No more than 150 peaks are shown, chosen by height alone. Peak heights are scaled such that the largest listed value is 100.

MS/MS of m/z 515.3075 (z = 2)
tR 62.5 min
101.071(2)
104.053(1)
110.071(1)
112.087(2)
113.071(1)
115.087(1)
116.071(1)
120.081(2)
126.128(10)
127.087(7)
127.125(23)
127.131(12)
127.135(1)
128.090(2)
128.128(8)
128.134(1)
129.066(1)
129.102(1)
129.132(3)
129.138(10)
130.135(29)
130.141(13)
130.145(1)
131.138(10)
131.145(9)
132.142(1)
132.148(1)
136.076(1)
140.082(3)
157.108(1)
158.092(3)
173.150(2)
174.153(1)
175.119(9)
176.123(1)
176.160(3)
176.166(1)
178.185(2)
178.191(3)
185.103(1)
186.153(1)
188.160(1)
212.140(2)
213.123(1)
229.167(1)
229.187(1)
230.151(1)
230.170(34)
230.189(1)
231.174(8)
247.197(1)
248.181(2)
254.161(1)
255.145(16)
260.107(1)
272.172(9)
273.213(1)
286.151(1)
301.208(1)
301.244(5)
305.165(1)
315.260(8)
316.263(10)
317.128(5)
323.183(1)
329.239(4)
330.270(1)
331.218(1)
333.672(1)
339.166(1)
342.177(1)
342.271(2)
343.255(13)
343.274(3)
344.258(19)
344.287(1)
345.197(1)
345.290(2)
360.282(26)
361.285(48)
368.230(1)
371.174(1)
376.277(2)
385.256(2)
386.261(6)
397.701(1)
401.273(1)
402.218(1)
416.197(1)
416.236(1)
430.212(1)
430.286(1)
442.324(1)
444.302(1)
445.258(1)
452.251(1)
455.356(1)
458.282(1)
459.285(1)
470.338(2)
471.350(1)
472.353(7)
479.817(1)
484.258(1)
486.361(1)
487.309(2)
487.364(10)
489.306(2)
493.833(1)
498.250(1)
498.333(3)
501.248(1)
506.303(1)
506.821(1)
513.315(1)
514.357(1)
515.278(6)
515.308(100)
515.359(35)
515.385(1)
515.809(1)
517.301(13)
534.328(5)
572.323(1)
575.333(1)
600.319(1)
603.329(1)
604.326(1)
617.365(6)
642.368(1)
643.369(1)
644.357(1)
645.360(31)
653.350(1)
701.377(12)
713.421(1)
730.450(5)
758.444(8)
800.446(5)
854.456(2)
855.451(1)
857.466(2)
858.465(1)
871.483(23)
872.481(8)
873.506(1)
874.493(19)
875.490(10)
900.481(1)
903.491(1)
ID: (tmt)-VGMQIPR
How sure: firm
Next best: none close
Mods: a TMT 6/10/11-plex tag on the N-terminus
Matched intensity: 55%
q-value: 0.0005
Protein match: NADH-ubiquinone oxidoreductase 75 kDa subunit, mitochondrial (NDUFS1, P28331)
Position in protein: 56-62
Species: Homo sapiens
Observed mass: 1028.600 Da
Order not fixed by the main ion series: none
Annotated peaks:
175.119 y1
272.172 y2
385.256 y3
513.315 y4
644.357 y5
701.377 y6
329.239 b1
386.261 b2
517.301 b3
645.360 b4
758.444 b5
157.108 y1-H2O
158.092 y1-NH3
254.161 y2-H2O
255.145 y2-NH3
368.230 y3-NH3
301.244 a1
489.306 a3
617.365 a4
730.450 a5
506.303 precursor-H2O^2+
515.308 precursor^2+
317.128 int GMQ
430.212 int GMQI
101.071 Q immonium
104.053 M immonium
112.087 R-NH3 immonium
230.170 intact tag
126.128 reporter
127.125 reporter
127.131 reporter
127.135 reporter
128.128 reporter
128.134 reporter
129.132 reporter
129.138 reporter
130.135 reporter
130.141 reporter
130.145 reporter
131.138 reporter
131.145 reporter
132.142 reporter M+1
132.148 reporter M+1
176.123 y1 M+1
231.174 intact tag M+1
515.809 precursor^2+ M+1

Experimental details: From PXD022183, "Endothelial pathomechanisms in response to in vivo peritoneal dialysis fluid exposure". organism=Homo sapiens. Peptides were generated by digestion with trypsin. Instrument: Q Exactive, HCD.